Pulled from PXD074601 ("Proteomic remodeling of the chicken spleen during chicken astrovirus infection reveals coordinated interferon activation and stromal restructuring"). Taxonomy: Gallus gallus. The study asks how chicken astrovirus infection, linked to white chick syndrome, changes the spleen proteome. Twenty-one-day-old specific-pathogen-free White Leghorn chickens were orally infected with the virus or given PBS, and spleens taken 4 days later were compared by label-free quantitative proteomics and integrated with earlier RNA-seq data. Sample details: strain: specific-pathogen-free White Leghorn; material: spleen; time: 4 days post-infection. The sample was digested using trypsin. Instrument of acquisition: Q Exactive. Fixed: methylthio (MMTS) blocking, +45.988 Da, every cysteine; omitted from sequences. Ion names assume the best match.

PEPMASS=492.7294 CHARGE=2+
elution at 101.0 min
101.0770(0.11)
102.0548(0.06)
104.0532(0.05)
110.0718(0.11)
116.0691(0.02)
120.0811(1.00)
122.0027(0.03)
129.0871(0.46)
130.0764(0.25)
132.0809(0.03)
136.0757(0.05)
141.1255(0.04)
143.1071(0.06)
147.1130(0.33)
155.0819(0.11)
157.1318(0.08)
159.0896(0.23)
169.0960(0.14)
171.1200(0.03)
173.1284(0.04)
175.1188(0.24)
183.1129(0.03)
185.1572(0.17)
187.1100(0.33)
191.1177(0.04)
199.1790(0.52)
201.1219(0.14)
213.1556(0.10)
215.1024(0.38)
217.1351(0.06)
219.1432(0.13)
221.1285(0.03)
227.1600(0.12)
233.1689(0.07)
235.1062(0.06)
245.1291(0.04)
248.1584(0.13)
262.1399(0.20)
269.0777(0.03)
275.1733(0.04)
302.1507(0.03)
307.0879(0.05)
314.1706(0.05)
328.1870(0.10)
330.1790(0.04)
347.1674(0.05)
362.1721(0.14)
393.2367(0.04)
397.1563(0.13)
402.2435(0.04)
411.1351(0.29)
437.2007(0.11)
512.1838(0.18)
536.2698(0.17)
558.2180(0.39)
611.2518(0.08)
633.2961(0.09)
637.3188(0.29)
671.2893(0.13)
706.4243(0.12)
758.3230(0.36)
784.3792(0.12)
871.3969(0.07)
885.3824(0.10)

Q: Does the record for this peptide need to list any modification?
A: No modification to report.

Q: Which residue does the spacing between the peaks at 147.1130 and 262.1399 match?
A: For a gap of 115.0269, the match is aspartate (D), with residue mass 115.0269.

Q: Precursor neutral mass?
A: It comes to 983.444 Da, via (m/z − 1.00728) × 2.

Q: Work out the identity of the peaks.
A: 147.11 y1, 262.14 y2, 411.14 y3, 671.29 y5, 885.38 y7, 215.10 b2, 314.17 b3, 187.11 a2, 328.19 internal-DVI, 120.08 Imm-F

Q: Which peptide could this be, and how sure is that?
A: {"VDVIFCDK": 0.99}
Probably co-isolated: IIFVDCTK [z=2] - 248.16 y2, 397.16 y3, 512.18 y4, 611.25 y5, 758.32 y6